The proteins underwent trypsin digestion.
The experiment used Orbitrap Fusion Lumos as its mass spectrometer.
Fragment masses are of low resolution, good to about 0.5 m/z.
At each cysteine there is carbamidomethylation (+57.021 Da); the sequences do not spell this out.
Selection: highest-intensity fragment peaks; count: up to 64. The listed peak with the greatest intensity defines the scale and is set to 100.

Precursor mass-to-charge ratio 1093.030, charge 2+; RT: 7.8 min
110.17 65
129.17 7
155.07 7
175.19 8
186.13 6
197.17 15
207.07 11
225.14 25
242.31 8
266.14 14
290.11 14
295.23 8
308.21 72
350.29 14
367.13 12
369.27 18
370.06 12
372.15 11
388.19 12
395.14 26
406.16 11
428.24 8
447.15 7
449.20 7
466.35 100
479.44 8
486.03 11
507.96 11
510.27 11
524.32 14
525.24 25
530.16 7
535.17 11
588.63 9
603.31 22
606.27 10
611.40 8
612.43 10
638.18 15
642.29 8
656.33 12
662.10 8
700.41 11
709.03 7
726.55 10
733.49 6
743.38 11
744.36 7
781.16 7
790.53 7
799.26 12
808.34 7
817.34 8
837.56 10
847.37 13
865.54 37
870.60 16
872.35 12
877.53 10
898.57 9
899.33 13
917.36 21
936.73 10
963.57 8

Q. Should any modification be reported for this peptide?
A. Yes, oxidation on M13.

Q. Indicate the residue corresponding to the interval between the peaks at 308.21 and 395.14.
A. The spacing of 86.93 matches serine (S), whose residue mass is 87.03.

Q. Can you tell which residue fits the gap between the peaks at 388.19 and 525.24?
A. A difference of 137.05 is observed; it matches histidine (H), residue mass 137.06.

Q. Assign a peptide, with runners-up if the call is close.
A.
1) VAHSFNCTPIEGM[Oxidation]LSHQLK (very strong)

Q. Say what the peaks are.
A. y3 at 388.19 | y4 at 525.24 | y5 at 612.43 | y7 at 872.35 | b3 at 308.21 | b4 at 395.14 | b6 at 656.33 | b8 at 917.36 | b17++ at 963.57 | y1-H2O at 129.17 | b3-H2O at 290.11 | b6-H2O at 638.18 | b7-NH3 at 799.26 | b8-H2O at 899.33 | a4 at 367.13 | immonium H at 110.17

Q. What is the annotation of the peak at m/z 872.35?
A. The annotation at m/z 872.35 is y7, which stands for the last 7 residues (MLSHQLK), charge 1+.